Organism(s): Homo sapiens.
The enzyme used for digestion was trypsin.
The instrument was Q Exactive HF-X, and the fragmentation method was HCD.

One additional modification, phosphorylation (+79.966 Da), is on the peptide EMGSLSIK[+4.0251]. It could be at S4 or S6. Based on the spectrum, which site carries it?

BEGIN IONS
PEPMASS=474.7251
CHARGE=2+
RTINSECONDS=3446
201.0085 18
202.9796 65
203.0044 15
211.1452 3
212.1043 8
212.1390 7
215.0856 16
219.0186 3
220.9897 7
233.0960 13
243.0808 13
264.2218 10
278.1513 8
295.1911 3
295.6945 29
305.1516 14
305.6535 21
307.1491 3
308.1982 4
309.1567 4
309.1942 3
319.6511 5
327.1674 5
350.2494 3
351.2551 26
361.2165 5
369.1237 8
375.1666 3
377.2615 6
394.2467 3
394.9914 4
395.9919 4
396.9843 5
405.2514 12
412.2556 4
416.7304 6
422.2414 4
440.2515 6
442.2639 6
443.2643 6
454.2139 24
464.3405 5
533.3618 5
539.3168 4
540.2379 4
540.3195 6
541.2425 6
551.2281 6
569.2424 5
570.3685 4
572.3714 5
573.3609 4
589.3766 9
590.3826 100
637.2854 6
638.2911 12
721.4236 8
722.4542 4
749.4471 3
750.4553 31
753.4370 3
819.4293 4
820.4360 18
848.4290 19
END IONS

The location is S4: EMGS[+79.9663]LSIK[+4.0251]. Checked against y3 at 351.2551 and y4 at 464.3405: S4 fits, no fit for S6.

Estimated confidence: 0.99
What each peak is: y2 264.2218, y3 351.2551, y4 464.3405, y5-H3PO4 533.3618, y6-H3PO4 590.3826, y6-H3PO4(2+) 295.6945, y7-H3PO4 721.4236, y7-H3PO4(2+) 361.2165, b2-H2O 243.0808, a2 233.0960